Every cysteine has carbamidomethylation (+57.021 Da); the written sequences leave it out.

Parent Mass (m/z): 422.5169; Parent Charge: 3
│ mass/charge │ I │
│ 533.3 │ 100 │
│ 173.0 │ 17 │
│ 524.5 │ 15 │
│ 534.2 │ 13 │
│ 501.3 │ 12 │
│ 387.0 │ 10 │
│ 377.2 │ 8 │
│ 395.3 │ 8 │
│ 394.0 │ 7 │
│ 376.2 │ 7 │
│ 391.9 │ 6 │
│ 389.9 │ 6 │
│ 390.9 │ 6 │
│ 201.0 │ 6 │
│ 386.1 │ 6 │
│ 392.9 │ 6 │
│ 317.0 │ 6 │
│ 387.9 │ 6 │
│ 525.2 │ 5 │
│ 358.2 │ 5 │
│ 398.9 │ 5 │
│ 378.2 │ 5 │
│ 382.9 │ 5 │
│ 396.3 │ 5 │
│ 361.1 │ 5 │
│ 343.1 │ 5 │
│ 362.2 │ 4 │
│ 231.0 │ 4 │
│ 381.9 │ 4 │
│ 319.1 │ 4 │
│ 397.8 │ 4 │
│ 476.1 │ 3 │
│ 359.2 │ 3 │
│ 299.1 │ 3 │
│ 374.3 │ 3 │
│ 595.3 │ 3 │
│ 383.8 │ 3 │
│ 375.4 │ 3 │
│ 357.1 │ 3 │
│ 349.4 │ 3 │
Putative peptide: SINNHM[Oxidation]SM[Oxidation]SGR (90%)
Chemical formula: C47H80N18O19S2
Mass error: +0.0 ppm
Cleavages seen: 2 of 10
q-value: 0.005
Precursor neutral mass: 1264.529 Da
Fragment annotation: 173.0 -> a2 | 201.0 -> b2 | 319.1 -> y3 | 524.5 -> y9-18^2 | 533.3 -> y9^2

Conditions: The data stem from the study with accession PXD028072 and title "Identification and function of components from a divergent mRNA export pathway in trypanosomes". Taxonomy: Trypanosoma cruzi Dm28c. Conditions of this sample: strain: Dm28c; treatment: pull-down bait TcSub2. Enzyme used for proteolysis: trypsin. Mass spectrometer used: LTQ Orbitrap XL ETD. The fragment scans are low resolution (about ±0.5 m/z).